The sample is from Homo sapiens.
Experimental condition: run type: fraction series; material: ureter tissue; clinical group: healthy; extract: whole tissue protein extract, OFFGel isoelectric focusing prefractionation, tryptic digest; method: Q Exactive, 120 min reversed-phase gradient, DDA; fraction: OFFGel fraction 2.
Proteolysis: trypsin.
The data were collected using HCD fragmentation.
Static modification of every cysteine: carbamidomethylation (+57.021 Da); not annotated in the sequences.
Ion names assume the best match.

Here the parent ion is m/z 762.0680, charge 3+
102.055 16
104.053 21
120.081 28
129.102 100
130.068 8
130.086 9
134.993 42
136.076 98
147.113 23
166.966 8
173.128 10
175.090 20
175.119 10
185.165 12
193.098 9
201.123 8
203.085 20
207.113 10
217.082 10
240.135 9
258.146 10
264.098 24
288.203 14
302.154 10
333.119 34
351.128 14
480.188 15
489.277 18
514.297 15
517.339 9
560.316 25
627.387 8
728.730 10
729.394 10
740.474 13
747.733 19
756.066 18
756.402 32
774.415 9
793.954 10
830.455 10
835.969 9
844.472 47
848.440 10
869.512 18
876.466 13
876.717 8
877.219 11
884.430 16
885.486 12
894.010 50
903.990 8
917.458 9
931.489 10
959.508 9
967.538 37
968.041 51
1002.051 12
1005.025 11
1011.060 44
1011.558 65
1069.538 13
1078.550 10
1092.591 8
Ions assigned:
102.055 → Imm-E
120.081 → Imm-F
129.102 → y1-H2O
130.068 → y2-NH3++
130.086 → y1-NH3
136.076 → Imm-Y
147.113 → y1
173.128 → int. VT-CO
201.123 → int. VT
258.146 → y2-H2O
264.098 → b2
333.119 → b3-H2O
351.128 → b3
480.188 → b4-H2O
517.339 → y4
728.730 → y18+++
756.066 → precursor-H2O+++
756.402 → precursor-NH3+++
793.954 → y13++
835.969 → y14-NH3++
844.472 → y14++
869.512 → y7-H2O
884.430 → b15++
885.486 → y15-NH3++
894.010 → y15++
967.538 → y16++
968.041 → y16++ isotope
1002.051 → y17-H2O++
1005.025 → b17++
1011.060 → y17++
1011.558 → y17++ isotope
1069.538 → b18++
1092.591 → y18++
Matches:
#1 (carb)-GYSFVTTAEREIVRDIKEK [0.99]
Formula: C100H162N28O33
Calculated monoisotopic mass: 2283.1859 Da
Intensity explained: 68%
Backbone bonds with an ion: 9 of 18